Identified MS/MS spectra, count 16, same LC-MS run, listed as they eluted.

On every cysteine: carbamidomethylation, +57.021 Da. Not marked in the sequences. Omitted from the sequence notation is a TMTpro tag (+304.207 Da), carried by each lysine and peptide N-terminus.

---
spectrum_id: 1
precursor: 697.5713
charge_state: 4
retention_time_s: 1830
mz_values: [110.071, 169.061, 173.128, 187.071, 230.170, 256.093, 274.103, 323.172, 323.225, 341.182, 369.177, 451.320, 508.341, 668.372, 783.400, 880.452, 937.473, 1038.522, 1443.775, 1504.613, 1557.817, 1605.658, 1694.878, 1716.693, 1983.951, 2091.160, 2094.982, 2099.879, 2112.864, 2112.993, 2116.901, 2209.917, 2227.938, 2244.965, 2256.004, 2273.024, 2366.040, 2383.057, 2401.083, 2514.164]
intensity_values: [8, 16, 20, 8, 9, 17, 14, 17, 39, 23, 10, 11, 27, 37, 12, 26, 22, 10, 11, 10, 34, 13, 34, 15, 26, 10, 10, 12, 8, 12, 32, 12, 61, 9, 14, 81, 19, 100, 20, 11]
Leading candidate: EGSLQCECEHNTTGPDCGK [0.90]
Protein's organism: Rattus norvegicus
Neutral mass: 2786.256 Da
Marked peaks: 110.071 -> immonium H, 451.320 -> y1, 508.341 -> y2, 668.372 -> y3, 783.400 -> y4, 880.452 -> y5, 937.473 -> y6, 1038.522 -> y7

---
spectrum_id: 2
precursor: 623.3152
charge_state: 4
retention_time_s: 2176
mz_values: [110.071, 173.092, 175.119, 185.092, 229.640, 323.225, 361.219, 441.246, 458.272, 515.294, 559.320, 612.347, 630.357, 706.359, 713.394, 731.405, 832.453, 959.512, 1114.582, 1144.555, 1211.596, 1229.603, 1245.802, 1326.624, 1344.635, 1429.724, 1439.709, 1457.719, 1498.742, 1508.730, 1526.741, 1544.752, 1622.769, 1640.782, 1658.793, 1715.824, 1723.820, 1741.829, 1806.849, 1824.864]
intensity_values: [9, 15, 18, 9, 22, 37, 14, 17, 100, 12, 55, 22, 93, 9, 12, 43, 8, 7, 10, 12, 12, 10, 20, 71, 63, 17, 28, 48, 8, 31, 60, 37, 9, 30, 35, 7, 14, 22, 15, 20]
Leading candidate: EAGLSQSHDDLSNTTATPSVR [0.99]
Protein's organism: Rattus norvegicus
Neutral mass: 2489.232 Da
Marked peaks: 110.071 -> immonium H, 173.092 -> int(TA), 175.119 -> y1, 185.092 -> int(PS), 229.640 -> y4^2+, 361.219 -> y3, 441.246 -> y4-NH3, 458.272 -> y4, 559.320 -> y5, 612.347 -> y6-H2O, 630.357 -> y6, 713.394 -> y7-H2O, 731.405 -> y7, 832.453 -> y8, 959.512 -> b7-H2O, 1114.582 -> b8, 1211.596 -> b9-H2O, 1229.603 -> b9, 1326.624 -> b10-H2O, 1344.635 -> b10, 1429.724 -> a11, 1439.709 -> b11-H2O, 1457.719 -> b11, 1526.741 -> b12-H2O, 1544.752 -> b12, 1640.782 -> b13-H2O, 1658.793 -> b13, 1741.829 -> b14-H2O

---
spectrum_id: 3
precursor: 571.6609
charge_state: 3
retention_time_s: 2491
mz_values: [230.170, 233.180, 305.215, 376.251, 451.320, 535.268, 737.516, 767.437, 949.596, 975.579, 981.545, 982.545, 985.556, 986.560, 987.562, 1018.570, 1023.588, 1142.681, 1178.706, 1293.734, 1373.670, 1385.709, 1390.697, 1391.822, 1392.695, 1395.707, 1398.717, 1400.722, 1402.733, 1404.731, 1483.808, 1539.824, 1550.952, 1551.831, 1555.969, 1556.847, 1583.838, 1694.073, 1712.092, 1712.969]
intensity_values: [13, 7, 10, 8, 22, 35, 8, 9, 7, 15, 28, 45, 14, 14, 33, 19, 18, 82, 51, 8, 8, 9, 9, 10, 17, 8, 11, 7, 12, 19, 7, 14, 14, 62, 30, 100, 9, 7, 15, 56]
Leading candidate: DDLREETVK [0.90]
Protein's organism: Rattus norvegicus
Neutral mass: 1711.961 Da
Marked peaks: 305.215 -> intact tag, 451.320 -> y1, 535.268 -> b2, 1178.706 -> y7, 1293.734 -> y8, 1712.969 -> parent

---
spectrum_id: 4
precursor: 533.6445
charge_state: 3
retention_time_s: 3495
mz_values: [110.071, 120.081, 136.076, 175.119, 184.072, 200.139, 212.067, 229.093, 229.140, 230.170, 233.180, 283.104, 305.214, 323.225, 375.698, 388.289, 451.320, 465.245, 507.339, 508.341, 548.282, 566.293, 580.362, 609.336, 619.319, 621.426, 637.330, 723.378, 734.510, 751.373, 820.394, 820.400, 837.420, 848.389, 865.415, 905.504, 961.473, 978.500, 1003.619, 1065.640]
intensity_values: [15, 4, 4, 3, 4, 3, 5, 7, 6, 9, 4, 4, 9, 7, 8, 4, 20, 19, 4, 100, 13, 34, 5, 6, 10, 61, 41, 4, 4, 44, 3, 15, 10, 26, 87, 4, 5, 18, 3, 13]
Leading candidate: CTANNLLGK [0.99]
Neutral mass: 1597.912 Da
Marked peaks: 229.093 -> int(NN), 305.214 -> intact tag, 451.320 -> y1, 465.245 -> b1, 508.341 -> y2, 548.282 -> b2-H2O, 566.293 -> b2, 609.336 -> a3, 619.319 -> b3-H2O, 621.426 -> y3, 637.330 -> b3, 723.378 -> a4, 734.510 -> y4, 751.373 -> b4, 837.420 -> a5, 848.389 -> b5-NH3, 865.415 -> b5, 961.473 -> b6-NH3, 978.500 -> b6

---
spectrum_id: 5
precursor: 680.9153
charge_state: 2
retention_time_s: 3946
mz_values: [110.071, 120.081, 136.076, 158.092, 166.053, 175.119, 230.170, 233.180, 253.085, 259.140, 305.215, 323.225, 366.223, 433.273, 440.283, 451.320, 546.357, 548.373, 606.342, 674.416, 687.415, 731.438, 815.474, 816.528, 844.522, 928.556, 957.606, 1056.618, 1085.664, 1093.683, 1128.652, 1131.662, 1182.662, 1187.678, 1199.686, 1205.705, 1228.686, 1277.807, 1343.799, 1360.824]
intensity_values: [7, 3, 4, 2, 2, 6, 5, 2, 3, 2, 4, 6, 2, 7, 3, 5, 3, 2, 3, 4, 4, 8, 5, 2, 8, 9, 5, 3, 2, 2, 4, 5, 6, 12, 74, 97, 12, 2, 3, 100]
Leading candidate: QLQGLLQTR [0.90]
Neutral mass: 1359.816 Da
Marked peaks: 158.092 -> y1-NH3, 175.119 -> y1, 259.140 -> y2-NH3, 305.215 -> intact tag, 433.273 -> b1, 546.357 -> b2, 674.416 -> b3, 687.415 -> y6, 731.438 -> b4, 815.474 -> y7, 816.528 -> a5, 844.522 -> b5, 928.556 -> y8, 957.606 -> b6, 1085.664 -> b7, 1360.824 -> parent

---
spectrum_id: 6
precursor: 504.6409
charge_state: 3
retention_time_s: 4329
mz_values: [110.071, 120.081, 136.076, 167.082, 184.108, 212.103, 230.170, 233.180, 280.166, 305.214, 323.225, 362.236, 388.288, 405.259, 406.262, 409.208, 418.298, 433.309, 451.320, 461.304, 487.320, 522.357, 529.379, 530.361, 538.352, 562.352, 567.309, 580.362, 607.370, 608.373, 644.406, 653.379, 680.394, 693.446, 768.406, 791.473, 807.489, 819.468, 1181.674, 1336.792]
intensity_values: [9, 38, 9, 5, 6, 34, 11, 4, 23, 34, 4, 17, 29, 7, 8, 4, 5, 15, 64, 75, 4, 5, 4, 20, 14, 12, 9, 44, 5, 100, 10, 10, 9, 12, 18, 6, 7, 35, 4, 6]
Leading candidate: GVFPNIEK [0.99]
Protein's organism: Rattus norvegicus
Neutral mass: 1510.901 Da
Marked peaks: 120.081 -> immonium F, 184.108 -> int(PN-CO), 212.103 -> int(PN), 305.214 -> intact tag, 362.236 -> b1, 433.309 -> a2, 451.320 -> y1, 461.304 -> b2, 562.352 -> y2-H2O, 580.362 -> y2, 608.373 -> b3, 693.446 -> y3, 791.473 -> a5, 807.489 -> y4, 819.468 -> b5

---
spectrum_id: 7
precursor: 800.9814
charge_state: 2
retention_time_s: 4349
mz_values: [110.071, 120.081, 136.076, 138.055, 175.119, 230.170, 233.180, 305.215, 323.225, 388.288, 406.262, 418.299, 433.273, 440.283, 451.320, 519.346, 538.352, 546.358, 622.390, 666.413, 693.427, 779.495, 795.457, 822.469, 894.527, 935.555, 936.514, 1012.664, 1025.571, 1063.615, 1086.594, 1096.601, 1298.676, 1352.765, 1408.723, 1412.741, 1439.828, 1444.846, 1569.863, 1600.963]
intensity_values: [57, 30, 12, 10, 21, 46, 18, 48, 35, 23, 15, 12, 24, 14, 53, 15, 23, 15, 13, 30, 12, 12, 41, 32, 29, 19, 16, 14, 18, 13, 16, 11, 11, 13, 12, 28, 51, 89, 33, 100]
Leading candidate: QLFEIQSK [0.99]
Neutral mass: 1599.948 Da
Marked peaks: 120.081 -> immonium F, 305.215 -> intact tag, 433.273 -> b1, 451.320 -> y1, 538.352 -> y2, 546.358 -> b2, 666.413 -> y3, 693.427 -> b3, 779.495 -> y4, 822.469 -> b4, 935.555 -> b5, 1063.615 -> b6, 1600.963 -> parent

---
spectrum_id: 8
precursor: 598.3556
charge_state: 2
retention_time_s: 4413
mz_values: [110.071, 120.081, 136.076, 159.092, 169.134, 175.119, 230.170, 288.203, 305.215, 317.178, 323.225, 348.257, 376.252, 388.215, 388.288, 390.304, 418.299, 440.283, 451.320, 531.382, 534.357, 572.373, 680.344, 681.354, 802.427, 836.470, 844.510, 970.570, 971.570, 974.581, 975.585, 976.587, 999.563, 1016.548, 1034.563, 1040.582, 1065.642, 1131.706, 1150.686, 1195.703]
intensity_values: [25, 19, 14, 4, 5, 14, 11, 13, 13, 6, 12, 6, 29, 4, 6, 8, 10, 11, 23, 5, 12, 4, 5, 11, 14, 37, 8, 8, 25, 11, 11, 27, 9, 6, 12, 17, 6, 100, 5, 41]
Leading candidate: ILM(ox)TELR [0.90]
Protein's organism: Rattus norvegicus
Neutral mass: 1194.697 Da
Marked peaks: 175.119 -> y1, 288.203 -> y2, 305.215 -> intact tag, 390.304 -> a1, 418.299 -> b1, 531.382 -> b2, 844.510 -> b5-CH4SO, 1195.703 -> parent

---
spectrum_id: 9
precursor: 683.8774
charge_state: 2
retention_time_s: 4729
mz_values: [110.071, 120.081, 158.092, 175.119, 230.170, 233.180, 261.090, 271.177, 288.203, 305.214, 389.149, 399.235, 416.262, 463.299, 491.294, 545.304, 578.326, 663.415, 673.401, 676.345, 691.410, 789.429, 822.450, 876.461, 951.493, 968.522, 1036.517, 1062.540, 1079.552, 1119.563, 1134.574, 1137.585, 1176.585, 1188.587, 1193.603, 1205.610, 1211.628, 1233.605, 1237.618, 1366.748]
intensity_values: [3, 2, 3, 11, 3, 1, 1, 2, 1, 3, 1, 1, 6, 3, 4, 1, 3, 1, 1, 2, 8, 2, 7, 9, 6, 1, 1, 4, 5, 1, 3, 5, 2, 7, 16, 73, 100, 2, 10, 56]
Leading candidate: WSLMEQIR [0.99]
Protein's organism: Rattus norvegicus
Neutral mass: 1365.740 Da
Marked peaks: 158.092 -> y1-NH3, 175.119 -> y1, 271.177 -> y2-NH3, 288.203 -> y2, 305.214 -> intact tag, 389.149 -> int(MEQ), 399.235 -> y3-NH3, 416.262 -> y3, 463.299 -> a1, 491.294 -> b1, 545.304 -> y4, 578.326 -> b2, 663.415 -> a3, 673.401 -> b3-H2O, 676.345 -> y5, 691.410 -> b3, 789.429 -> y6, 822.450 -> b4, 876.461 -> y7, 951.493 -> b5, 1079.552 -> b6, 1366.748 -> parent

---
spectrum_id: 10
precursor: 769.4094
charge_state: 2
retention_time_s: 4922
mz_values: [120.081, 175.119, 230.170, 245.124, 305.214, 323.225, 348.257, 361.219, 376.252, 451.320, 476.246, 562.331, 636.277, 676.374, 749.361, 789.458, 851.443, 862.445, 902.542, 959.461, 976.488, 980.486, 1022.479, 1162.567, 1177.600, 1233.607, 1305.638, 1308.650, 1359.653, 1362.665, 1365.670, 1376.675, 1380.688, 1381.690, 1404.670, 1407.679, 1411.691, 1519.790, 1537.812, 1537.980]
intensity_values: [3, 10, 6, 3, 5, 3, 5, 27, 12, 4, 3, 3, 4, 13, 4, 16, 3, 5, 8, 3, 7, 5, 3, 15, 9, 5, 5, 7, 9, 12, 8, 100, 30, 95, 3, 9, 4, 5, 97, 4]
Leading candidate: AWNLICDVSR [0.99]
Protein's organism: Rattus norvegicus
Neutral mass: 1536.804 Da
Marked peaks: 175.119 -> y1, 245.124 -> y2-NH3, 305.214 -> intact tag, 348.257 -> a1, 361.219 -> y3, 376.252 -> b1, 476.246 -> y4, 562.331 -> b2, 636.277 -> y5, 676.374 -> b3, 749.361 -> y6, 789.458 -> b4, 862.445 -> y7, 902.542 -> b5, 959.461 -> y8-NH3, 976.488 -> y8, 1162.567 -> y9, 1177.600 -> b7, 1537.812 -> parent

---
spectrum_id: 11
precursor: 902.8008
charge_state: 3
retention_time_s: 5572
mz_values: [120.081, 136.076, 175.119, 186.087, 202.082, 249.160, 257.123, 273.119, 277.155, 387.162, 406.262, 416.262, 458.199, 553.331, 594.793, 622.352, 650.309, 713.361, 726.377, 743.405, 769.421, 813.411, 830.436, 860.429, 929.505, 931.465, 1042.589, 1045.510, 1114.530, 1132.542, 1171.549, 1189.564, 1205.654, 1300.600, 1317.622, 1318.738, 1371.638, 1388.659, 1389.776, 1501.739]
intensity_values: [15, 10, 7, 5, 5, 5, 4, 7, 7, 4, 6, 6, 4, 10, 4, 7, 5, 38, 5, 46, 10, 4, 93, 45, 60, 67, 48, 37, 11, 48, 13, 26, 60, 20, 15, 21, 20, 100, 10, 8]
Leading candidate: TFCFANSGQALYLVSPTEIQR [0.99]
Protein's organism: Rattus norvegicus
Neutral mass: 2705.381 Da
Marked peaks: 120.081 -> immonium F, 136.076 -> immonium Y, 175.119 -> y1, 186.087 -> int(AN), 202.082 -> int(NS), 249.160 -> int(LY-CO), 257.123 -> int(GQA), 273.119 -> int(ANS), 277.155 -> int(LY), 387.162 -> int(NSGQ), 406.262 -> b1, 416.262 -> y3, 553.331 -> b2, 713.361 -> b3, 726.377 -> y6-NH3, 743.405 -> y6, 813.411 -> y7-NH3, 830.436 -> y7, 860.429 -> b4, 929.505 -> y8, 931.465 -> b5, 1042.589 -> y9, 1045.510 -> b6, 1114.530 -> b7-H2O, 1132.542 -> b7, 1171.549 -> b8-H2O, 1189.564 -> b8, 1205.654 -> y10, 1300.600 -> b9-NH3, 1317.622 -> b9, 1318.738 -> y11, 1371.638 -> b10-NH3, 1388.659 -> b10, 1389.776 -> y12, 1501.739 -> b11

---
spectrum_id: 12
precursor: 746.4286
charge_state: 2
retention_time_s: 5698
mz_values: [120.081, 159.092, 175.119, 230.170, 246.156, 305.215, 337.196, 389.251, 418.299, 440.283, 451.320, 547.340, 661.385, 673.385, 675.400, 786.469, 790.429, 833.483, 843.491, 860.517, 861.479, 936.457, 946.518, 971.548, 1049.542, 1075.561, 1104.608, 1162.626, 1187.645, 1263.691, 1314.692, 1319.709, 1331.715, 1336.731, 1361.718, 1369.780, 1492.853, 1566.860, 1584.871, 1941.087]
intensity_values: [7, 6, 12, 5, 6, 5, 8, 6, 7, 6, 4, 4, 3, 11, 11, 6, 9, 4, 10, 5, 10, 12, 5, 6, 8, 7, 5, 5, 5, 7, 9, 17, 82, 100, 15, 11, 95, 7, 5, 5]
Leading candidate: LEQWLETLR [0.90]
Protein's organism: Rattus norvegicus
Neutral mass: 1490.843 Da
Marked peaks: 159.092 -> immonium W, 175.119 -> y1, 305.215 -> intact tag, 389.251 -> y3, 418.299 -> b1, 547.340 -> b2, 675.400 -> b3, 833.483 -> a4, 861.479 -> b4

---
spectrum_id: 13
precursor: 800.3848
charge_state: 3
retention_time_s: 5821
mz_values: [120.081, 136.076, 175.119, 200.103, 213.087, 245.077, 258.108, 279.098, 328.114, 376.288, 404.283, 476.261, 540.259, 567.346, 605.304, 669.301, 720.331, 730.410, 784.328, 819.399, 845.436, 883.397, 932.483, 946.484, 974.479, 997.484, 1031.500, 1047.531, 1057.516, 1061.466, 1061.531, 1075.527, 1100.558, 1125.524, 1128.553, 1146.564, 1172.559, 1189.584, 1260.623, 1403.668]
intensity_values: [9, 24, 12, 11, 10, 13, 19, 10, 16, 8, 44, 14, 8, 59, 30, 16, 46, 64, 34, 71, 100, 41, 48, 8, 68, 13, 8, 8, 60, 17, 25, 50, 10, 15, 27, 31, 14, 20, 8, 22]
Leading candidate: VYYDETAQEIVDEFAM(ox)R [0.99]
Protein's organism: Rattus norvegicus
Neutral mass: 2398.133 Da
Marked peaks: 120.081 -> immonium F, 136.076 -> immonium Y, 175.119 -> y1, 200.103 -> int(AQ), 245.077 -> int(DE), 258.108 -> int(QE), 279.098 -> int(YD), 376.288 -> a1, 404.283 -> b1, 476.261 -> y4-CH4SO, 540.259 -> y4, 567.346 -> b2, 605.304 -> y5-CH4SO, 669.301 -> y5, 720.331 -> y6-CH4SO, 730.410 -> b3, 784.328 -> y6, 819.399 -> y7-CH4SO, 845.436 -> b4, 883.397 -> y7, 932.483 -> y8-CH4SO, 946.484 -> a5, 974.479 -> b5, 1047.531 -> a6, 1057.516 -> b6-H2O, 1061.531 -> y9-CH4SO, 1075.527 -> b6, 1125.524 -> y9, 1128.553 -> b7-H2O, 1146.564 -> b7, 1189.584 -> y10-CH4SO, 1260.623 -> y11-CH4SO, 1403.668 -> b9

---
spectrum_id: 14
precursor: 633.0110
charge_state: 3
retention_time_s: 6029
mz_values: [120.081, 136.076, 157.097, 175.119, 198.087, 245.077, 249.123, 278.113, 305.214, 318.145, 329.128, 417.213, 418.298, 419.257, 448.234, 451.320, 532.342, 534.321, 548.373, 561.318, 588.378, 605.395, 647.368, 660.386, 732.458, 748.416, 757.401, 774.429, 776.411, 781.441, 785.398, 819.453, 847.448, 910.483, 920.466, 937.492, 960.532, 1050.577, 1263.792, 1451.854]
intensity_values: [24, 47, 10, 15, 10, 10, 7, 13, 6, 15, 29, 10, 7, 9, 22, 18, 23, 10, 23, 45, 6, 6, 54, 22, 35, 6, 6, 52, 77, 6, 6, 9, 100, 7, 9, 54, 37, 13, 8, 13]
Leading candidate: GGLDEALYNVIAMAR [0.99]
Neutral mass: 1896.011 Da
Marked peaks: 136.076 -> immonium Y, 175.119 -> y1, 245.077 -> int(DE), 278.113 -> int(YN), 305.214 -> intact tag, 419.257 -> b2, 448.234 -> y4, 532.342 -> b3, 561.318 -> y5, 647.368 -> b4, 660.386 -> y6, 748.416 -> a5, 757.401 -> y7-NH3, 774.429 -> y7, 776.411 -> b5, 819.453 -> a6, 847.448 -> b6, 920.466 -> y8-NH3, 937.492 -> y8, 960.532 -> b7, 1050.577 -> y9

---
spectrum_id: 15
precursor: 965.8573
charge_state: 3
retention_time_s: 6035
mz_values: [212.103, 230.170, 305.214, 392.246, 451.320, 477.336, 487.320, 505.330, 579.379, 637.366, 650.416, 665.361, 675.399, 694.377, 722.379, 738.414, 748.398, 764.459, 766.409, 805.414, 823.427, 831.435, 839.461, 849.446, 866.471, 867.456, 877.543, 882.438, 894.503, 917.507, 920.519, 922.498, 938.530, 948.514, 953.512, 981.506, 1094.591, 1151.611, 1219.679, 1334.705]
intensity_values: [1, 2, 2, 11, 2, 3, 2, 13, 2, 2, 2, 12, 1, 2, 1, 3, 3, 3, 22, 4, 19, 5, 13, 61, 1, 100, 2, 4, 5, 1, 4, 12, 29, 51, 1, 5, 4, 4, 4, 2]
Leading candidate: ELM(ox)MGVLGPLSIDPNMLNAQK [0.85]
Protein's organism: Rattus norvegicus
Neutral mass: 2894.550 Da
Marked peaks: 305.214 -> intact tag, 451.320 -> y1, 579.379 -> y2, 650.416 -> y3, 694.377 -> b3, 764.459 -> y4, 877.543 -> y5, 882.438 -> b5, 917.507 -> b6-CH4SO, 953.512 -> a6, 981.506 -> b6, 1094.591 -> b7, 1151.611 -> b8, 1219.679 -> y8, 1334.705 -> y9

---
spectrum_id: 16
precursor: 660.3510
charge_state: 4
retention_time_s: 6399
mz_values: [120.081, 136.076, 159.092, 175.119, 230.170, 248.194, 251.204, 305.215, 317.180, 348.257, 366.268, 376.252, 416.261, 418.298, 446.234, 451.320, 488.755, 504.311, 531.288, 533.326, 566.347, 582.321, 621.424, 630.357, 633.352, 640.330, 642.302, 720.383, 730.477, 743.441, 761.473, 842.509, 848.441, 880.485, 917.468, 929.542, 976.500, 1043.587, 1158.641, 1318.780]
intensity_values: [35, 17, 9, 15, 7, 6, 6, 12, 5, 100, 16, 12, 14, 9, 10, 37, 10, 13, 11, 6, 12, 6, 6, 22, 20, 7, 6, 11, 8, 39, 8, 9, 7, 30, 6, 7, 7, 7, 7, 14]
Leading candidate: AQESQQMIDFLNSVIVDLQR [0.99]
Protein's organism: Rattus norvegicus
Neutral mass: 2637.375 Da
Marked peaks: 120.081 -> immonium F, 175.119 -> y1, 305.215 -> intact tag, 348.257 -> a1, 376.252 -> b1, 416.261 -> y3, 504.311 -> b2, 531.288 -> y4, 630.357 -> y5, 633.352 -> b3, 720.383 -> b4, 743.441 -> y6, 842.509 -> y7, 848.441 -> b5, 929.542 -> y8, 976.500 -> b6, 1043.587 -> y9

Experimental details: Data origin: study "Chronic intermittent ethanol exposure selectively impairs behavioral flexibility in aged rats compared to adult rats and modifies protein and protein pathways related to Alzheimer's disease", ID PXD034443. The sample was obtained from Rattus norvegicus. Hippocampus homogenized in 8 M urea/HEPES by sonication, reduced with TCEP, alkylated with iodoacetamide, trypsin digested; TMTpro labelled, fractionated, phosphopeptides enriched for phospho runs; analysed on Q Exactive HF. Recorded for this sample: material: hippocampus; time: young adult (8 weeks old at start); tmt mix: ethanol gavage and water gavage rats; fraction: 12. The protein sample was treated with trypsin for digestion. Instrument = Q Exactive HF.